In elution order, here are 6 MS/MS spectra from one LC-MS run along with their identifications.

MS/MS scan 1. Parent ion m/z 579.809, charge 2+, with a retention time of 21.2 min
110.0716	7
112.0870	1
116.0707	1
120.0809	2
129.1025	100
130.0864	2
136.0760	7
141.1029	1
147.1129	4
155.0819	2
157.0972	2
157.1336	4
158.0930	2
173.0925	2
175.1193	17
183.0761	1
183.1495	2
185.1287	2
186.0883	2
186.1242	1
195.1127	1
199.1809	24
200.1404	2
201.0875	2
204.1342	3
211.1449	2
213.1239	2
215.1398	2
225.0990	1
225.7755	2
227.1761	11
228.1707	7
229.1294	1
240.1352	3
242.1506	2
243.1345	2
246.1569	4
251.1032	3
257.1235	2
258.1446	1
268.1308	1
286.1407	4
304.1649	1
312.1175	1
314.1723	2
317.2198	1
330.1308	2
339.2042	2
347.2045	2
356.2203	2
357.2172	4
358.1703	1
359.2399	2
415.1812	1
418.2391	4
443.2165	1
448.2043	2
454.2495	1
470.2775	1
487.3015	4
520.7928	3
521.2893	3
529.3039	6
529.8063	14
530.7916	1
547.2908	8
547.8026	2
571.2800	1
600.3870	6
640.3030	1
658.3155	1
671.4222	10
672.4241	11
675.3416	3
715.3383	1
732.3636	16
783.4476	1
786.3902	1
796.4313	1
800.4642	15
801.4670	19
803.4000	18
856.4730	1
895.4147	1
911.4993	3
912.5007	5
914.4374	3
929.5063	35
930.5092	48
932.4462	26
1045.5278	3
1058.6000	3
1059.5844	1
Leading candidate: LLEAGQEATAR - 99%
Calculated monoisotopic mass: 1157.6041 Da
Cleavages seen: 10 of 10
Observed mass: 1157.603 Da
Fragment annotation: [(112.0870, "imm R-NH3"), (158.0930, "y1-NH3"), (175.1193, "y1"), (199.1809, "a2"), (227.1761, "b2"), (229.1294, "y2-NH3"), (246.1569, "y2"), (257.1235, "AGQ internal"), (314.1723, "LEA internal"), (347.2045, "y3"), (356.2203, "b3"), (358.1703, "y7-NH3^2"), (418.2391, "y4"), (547.2908, "y5"), (658.3155, "y6-NH3"), (675.3416, "y6"), (715.3383, "y7-NH3"), (732.3636, "y7"), (803.4000, "y8"), (914.4374, "y9-H2O"), (932.4462, "y9"), (1045.5278, "y10")]
Looks chimeric with: VKEEALQLAR/2 at m/z 578.84, with b2 228.1707, y3 359.2399, y4 487.3015, y5 600.3870, y6 671.4222, y7 800.4642, y8 929.5063

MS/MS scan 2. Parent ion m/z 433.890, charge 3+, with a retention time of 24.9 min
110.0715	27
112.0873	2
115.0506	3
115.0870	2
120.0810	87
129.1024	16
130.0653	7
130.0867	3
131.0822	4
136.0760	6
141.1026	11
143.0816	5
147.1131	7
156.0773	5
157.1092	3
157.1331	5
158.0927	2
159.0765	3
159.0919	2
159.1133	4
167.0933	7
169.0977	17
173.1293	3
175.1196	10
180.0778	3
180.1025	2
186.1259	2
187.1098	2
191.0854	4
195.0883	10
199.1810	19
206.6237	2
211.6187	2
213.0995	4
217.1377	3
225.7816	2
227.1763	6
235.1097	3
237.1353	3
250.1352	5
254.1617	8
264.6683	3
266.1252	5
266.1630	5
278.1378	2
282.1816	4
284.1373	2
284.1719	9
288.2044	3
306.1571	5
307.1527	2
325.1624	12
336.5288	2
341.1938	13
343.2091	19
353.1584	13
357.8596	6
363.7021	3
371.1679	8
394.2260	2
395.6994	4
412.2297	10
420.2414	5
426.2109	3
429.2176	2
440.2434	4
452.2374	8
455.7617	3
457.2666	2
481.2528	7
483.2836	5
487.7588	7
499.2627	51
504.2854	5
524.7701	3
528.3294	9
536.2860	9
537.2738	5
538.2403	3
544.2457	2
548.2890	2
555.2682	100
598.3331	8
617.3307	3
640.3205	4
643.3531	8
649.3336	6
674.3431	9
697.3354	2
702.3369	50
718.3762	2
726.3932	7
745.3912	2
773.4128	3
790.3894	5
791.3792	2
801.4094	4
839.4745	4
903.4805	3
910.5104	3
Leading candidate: RPWDFVSAGHK - 99%
Calculated monoisotopic mass: 1298.6520 Da
Cleavages seen: 9 of 10
Observed mass: 1298.648 Da
Fragment annotation: [(110.0715, "imm H"), (112.0873, "imm R-NH3"), (120.0810, "imm F"), (129.1024, "y1-H2O"), (130.0867, "y1-NH3"), (131.0822, "SA-CO internal"), (147.1131, "y1"), (159.0765, "SA internal"), (159.0919, "imm W"), (159.1133, "VS-CO internal"), (167.0933, "GH-CO internal"), (169.0977, "VS-H2O internal"), (187.1098, "VS internal"), (195.0883, "GH internal"), (211.6187, "b3-H2O^2"), (237.1353, "b2-NH3"), (250.1352, "y5^2"), (254.1617, "b2"), (266.1252, "AGH internal"), (266.1630, "y2-H2O"), (278.1378, "b4^2"), (284.1373, "PW internal"), (284.1719, "y2"), (341.1938, "y3"), (353.1584, "SAGH internal"), (412.2297, "y4"), (440.2434, "b3"), (481.2528, "y5-H2O"), (499.2627, "y5"), (538.2403, "b4-NH3"), (555.2682, "b4"), (598.3331, "y6"), (674.3431, "a5"), (702.3369, "b5"), (773.4128, "a6"), (801.4094, "b6")]
Looks chimeric with: ILPALM(+15.99)DGKPAR/3 at m/z 433.25, with y1 175.1196, b2 227.1763, y3 343.2091, y5 528.3294, y6 643.3531, y7 790.3894

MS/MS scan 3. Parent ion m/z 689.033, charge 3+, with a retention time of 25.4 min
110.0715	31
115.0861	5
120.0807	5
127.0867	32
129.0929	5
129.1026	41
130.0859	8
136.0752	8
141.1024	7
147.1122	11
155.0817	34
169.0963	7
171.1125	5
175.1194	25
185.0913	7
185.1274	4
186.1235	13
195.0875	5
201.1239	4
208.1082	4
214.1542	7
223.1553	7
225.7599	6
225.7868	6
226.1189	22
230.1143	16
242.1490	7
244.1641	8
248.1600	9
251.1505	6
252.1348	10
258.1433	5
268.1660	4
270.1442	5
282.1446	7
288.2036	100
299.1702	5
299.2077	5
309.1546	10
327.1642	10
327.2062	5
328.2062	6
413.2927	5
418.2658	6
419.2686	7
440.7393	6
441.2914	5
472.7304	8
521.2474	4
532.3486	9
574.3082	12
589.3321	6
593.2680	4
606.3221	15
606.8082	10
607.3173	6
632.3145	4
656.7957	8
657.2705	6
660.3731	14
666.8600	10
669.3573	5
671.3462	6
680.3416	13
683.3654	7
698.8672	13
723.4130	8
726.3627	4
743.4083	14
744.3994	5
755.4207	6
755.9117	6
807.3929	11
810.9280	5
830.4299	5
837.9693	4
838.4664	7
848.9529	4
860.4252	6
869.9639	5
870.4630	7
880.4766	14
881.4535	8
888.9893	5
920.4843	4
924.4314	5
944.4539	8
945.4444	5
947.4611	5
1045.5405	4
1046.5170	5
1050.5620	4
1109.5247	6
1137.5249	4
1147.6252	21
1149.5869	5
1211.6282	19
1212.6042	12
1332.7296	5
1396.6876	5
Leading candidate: GPATTQIGKPAVHM(+15.99)ASVDLR - 99%
Calculated monoisotopic mass: 2064.0786 Da
Cleavages seen: 12 of 19
Observed mass: 2064.077 Da
Fragment annotation: [(110.0715, "imm H"), (127.0867, "a2"), (141.1024, "PA-CO internal"), (155.0817, "b2"), (169.0963, "PA internal"), (171.1125, "IG internal"), (175.1194, "y1"), (186.1235, "GK internal"), (208.1082, "b3-H2O"), (214.1542, "QI-CO internal"), (226.1189, "b3"), (230.1143, "TQ internal"), (242.1490, "QI internal"), (252.1348, "PAT-H2O internal"), (258.1433, "ASV internal"), (268.1660, "PAV internal"), (270.1442, "PAT internal"), (288.2036, "y2"), (299.1702, "a4"), (299.2077, "IGK internal"), (309.1546, "b4-H2O"), (327.1642, "b4"), (440.7393, "y8-CH4SO^2"), (472.7304, "y8^2"), (589.3321, "y5"), (606.3221, "y11^2"), (660.3731, "y6"), (669.3573, "b7"), (683.3654, "parent-NH3^3"), (698.8672, "y13^2"), (723.4130, "y14-CH4SO^2"), (743.4083, "y7-CH4SO"), (755.4207, "y14^2"), (807.3929, "y7"), (810.9280, "y15-NH3^2"), (837.9693, "y16-CH4SO^2"), (838.4664, "y16-CH4SO^2 iso1"), (869.9639, "y16^2"), (870.4630, "y16^2 iso1"), (920.4843, "y17^2"), (944.4539, "y8"), (1147.6252, "y11-CH4SO"), (1211.6282, "y11")]

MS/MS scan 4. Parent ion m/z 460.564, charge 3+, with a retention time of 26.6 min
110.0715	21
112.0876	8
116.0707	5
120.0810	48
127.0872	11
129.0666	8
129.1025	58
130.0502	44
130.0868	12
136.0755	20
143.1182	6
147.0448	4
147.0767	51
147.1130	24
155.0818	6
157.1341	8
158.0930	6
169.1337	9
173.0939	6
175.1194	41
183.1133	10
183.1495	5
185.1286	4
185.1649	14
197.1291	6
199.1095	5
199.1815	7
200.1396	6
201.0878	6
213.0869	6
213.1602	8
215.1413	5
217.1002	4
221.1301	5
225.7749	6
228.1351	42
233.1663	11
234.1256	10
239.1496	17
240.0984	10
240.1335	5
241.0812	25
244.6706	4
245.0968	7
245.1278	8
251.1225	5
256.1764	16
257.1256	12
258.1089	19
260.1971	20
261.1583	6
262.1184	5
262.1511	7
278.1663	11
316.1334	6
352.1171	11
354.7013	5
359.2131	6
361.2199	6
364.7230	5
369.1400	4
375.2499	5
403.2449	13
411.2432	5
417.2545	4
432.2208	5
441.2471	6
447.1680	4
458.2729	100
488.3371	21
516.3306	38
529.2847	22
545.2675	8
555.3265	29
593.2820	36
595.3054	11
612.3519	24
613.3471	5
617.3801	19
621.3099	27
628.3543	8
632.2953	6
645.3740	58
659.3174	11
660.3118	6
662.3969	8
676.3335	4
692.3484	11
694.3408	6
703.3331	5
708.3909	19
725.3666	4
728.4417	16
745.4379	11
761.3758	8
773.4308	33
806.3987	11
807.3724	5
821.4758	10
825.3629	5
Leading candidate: KVMFDM(+15.99)GPPVSR - 99%
Calculated monoisotopic mass: 1378.6737 Da
Cleavages seen: 8 of 11
Observed mass: 1378.670 Da
Fragment annotation: [(112.0876, "imm R-NH3"), (120.0810, "imm F"), (158.0930, "y1-NH3"), (175.1194, "y1"), (221.1301, "y4-NH3^2"), (245.1278, "y2-NH3"), (262.1511, "y2"), (278.1663, "y5^2"), (359.2131, "b3"), (361.2199, "y3"), (441.2471, "y4-NH3"), (458.2729, "y4"), (555.3265, "y5"), (612.3519, "y6"), (621.3099, "b5"), (825.3629, "b7")]

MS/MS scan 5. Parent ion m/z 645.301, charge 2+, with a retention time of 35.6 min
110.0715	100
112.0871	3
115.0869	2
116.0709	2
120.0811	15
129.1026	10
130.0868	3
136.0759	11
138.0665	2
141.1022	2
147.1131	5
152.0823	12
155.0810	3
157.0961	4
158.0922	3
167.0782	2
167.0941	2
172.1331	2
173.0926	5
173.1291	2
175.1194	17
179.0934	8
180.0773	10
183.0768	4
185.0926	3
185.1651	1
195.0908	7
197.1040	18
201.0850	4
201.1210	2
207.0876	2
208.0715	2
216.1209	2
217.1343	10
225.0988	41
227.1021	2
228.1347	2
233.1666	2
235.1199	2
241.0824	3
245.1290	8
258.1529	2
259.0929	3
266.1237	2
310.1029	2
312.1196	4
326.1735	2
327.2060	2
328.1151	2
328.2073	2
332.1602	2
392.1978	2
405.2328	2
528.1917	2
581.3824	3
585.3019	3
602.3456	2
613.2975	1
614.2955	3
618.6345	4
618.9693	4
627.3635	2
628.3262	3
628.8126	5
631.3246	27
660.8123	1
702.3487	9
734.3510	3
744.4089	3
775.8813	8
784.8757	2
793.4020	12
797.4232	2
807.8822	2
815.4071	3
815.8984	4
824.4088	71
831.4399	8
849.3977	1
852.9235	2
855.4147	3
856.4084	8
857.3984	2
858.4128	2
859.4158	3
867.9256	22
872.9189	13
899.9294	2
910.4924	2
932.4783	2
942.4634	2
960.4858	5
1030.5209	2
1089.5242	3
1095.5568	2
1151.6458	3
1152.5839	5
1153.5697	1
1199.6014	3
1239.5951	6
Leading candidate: EAEESIPEVMR - 90%
Calculated monoisotopic mass: 1288.5969 Da
Cleavages seen: 7 of 10
Observed mass: 1288.587 Da
Fragment annotation: [(112.0871, "imm R-NH3"), (158.0922, "y1-NH3"), (173.0926, "a2"), (175.1194, "y1"), (183.0768, "b2-H2O"), (201.0850, "b2"), (312.1196, "b3-H2O"), (405.2328, "y3"), (528.1917, "b5-H2O"), (614.2955, "y5-NH3"), (631.3246, "y5"), (744.4089, "y6"), (831.4399, "y7"), (942.4634, "y8-H2O"), (960.4858, "y8"), (1089.5242, "y9")]

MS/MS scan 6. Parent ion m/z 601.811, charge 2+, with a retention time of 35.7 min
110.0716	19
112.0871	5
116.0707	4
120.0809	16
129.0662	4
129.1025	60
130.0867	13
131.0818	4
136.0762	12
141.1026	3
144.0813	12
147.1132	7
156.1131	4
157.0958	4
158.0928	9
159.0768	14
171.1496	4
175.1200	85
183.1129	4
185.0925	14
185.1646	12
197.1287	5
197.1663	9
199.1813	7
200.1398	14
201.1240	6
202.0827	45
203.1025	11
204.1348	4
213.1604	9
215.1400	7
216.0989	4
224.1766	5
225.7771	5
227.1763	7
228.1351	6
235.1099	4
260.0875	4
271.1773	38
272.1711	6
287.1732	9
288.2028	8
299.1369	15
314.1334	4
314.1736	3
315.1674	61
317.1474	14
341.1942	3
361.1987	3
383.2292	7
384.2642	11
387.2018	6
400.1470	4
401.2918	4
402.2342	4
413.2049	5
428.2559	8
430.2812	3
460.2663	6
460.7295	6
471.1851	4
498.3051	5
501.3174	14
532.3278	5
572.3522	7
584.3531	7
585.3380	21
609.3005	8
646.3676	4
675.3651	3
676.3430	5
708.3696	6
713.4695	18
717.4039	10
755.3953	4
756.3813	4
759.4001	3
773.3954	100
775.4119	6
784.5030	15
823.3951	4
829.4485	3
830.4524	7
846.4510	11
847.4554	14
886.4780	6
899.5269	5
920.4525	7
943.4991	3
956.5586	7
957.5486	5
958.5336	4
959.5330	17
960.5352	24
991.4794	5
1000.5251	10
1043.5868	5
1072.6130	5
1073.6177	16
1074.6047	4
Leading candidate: TTNIPSEVWR - 99%
Calculated monoisotopic mass: 1201.6091 Da
Cleavages seen: 7 of 9
Observed mass: 1201.607 Da
Fragment annotation: [(112.0871, "imm R-NH3"), (158.0928, "y1-NH3"), (175.1200, "y1"), (185.0925, "b2-H2O"), (203.1025, "b2"), (299.1369, "b3-H2O"), (314.1334, "PSE internal"), (317.1474, "b3"), (361.1987, "y2"), (387.2018, "y6^2"), (413.2049, "b4-NH3"), (460.2663, "y3"), (676.3430, "y5"), (755.3953, "y6-H2O"), (773.3954, "y6"), (886.4780, "y7"), (1000.5251, "y8")]

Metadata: Organism: Triticum aestivum. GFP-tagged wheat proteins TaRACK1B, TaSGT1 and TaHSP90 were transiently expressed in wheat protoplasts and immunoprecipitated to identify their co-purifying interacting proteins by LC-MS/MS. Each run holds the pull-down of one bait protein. Digested with trypsin. Peptides were fragmented with HCD.